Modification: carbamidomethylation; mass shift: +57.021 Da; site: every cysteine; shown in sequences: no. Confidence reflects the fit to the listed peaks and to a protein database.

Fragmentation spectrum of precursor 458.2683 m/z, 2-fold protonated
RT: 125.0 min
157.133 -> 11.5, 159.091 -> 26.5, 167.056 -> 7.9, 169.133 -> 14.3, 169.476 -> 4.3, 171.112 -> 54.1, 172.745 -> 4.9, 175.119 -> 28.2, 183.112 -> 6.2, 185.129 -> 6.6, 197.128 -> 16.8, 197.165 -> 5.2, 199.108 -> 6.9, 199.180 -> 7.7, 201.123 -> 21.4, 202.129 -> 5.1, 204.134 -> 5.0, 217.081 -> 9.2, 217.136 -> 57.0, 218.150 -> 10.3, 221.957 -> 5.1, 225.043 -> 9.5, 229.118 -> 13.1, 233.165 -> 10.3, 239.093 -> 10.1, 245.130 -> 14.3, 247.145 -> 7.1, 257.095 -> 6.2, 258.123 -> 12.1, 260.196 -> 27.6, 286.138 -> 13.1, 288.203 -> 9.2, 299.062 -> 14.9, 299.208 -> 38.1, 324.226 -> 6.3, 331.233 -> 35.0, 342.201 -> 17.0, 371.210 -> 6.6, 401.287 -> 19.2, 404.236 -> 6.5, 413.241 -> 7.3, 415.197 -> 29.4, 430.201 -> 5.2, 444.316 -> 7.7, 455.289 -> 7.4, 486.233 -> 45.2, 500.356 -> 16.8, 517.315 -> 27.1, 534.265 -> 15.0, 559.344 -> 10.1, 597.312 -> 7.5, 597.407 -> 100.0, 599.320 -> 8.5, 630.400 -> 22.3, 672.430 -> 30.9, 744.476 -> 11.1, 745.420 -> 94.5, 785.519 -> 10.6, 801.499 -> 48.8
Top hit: GIDLWALK (confidence 98%)
PTMs: none; Molecular formula: C44H70N10O11; Mass error: -0.6 ppm; Matched intensity: 36%; Observed mass: 914.522 Da; Specificity: one end was not made by the enzyme
Marked peaks: 260.196 y2; 331.233 y3; 517.315 y4; 630.400 y5; 745.420 y6; 171.112 b2; 286.138 b3; 342.201 int. IDL; 415.197 int. DLW; 486.233 int. DLWA; 159.091 W immonium

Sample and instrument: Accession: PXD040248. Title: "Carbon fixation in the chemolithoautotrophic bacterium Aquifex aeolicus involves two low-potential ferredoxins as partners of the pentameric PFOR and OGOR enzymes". In terms of species, the sample is from Aquifex aeolicus. Experimental condition: strain: VF5; material: cells; medium: SME mineral medium with thiosulfate under H2/CO2; time: late exponential phase; extract: total protein extract (5% SDS), S-Trap digestion. The proteins had been digested by trypsin. How were the spectra acquired? On Q Exactive, using HCD.